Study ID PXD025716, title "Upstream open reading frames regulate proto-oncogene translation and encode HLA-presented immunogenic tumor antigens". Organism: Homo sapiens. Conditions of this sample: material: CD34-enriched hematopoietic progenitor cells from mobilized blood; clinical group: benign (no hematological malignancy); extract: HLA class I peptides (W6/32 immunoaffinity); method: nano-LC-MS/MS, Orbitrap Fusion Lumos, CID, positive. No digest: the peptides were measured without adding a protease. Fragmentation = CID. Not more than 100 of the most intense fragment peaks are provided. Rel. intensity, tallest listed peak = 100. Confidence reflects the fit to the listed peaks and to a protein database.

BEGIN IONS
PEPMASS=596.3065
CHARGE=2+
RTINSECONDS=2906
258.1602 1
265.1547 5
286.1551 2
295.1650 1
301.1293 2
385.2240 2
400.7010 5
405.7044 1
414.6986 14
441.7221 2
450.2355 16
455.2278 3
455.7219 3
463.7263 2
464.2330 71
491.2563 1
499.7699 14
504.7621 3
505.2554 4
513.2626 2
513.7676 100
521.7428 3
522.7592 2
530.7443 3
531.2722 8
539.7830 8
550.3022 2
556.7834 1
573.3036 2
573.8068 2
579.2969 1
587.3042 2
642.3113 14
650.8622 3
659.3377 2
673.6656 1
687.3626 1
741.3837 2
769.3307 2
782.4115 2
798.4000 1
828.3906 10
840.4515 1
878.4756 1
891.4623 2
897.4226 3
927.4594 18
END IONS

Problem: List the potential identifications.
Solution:
1) GYRQHWVVF | confident

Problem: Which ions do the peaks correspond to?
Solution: int(WV-CO) (258.1602); y2 (265.1547); int(WV) (286.1551); int(WVV) (385.2240); b6^2+ (414.6986); b7-H2O^2+ (455.2278); b7-NH3^2+ (455.7219); b7^2+ (464.2330); b8-H2O^2+ (504.7621); b4 (505.2554); b8^2+ (513.7676); y4 (550.3022); precursor-H2O^2+ (587.3042); b5 (642.3113); y5 (687.3626); y6-NH3 (798.4000); b6 (828.3906); b7 (927.4594)

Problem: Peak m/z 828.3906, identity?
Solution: m/z 828.3906 corresponds to b6, i.e. the first 6 residues (GYRQHW), charge 1+.

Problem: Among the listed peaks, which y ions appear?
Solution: y2, y4 and y5.

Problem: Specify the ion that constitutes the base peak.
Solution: The peak at m/z 513.7676 is b8^2+: the first 8 residues (GYRQHWVV), charge 2+.

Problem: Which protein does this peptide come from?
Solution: Fermitin family homolog 3 (FERMT3, Q86UX7), residues 372 to 380.